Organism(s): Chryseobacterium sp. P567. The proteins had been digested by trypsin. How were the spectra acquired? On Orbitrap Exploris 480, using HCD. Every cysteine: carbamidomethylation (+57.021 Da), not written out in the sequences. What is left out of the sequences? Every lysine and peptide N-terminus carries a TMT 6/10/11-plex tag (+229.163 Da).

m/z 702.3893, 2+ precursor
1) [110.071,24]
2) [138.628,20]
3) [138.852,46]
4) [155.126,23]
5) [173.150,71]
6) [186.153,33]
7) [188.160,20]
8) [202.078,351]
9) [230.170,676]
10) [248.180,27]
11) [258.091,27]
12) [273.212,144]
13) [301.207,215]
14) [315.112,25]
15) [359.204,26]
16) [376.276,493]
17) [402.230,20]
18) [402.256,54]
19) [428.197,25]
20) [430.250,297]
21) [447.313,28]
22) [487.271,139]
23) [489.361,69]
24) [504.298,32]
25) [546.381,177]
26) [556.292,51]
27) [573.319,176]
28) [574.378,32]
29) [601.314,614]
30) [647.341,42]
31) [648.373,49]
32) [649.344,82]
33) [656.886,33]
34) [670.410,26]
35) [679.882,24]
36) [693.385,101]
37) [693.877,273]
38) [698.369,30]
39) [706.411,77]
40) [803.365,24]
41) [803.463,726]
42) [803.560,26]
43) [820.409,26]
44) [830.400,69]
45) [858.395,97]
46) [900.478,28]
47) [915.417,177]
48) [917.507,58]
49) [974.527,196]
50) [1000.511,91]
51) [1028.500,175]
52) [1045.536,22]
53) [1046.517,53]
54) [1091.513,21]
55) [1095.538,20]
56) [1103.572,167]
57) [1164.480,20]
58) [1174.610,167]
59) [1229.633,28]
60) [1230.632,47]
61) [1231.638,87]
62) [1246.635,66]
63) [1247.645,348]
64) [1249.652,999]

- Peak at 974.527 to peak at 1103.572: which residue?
  The distance between the peaks is 129.045, which fits the residue mass of glutamate (E), 129.043.

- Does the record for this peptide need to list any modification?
  No, nothing to report.

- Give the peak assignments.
  y1 376.276, y2 489.361, y3 546.381, y4 706.411, y5 803.463, y6 917.507, y7 974.527, y8 1103.572, b1 301.207, b2 430.250, b3 487.271, b4 601.314, b5 698.369, b6 858.395, b7 915.417, b8 1028.500, y6-NH3 900.478, a1 273.212, a2 402.256, a4 573.319, a6 830.400, a8 1000.511, precursor-H2O++ 693.385, precursor-NH3++ 693.877, internal PC 258.091, internal PCG 315.112, internal PCGI 428.197, intact tag 230.170

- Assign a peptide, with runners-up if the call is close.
  AEGNPCGIK, 99%

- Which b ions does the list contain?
  b1, b2, b3, b4, b5, b6, b7 and b8.

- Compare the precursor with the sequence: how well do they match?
  Computed m/z 702.3895, giving -0.3 ppm error.

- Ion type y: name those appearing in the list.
  y1, y2, y3, y4, y5, y6, y7 and y8.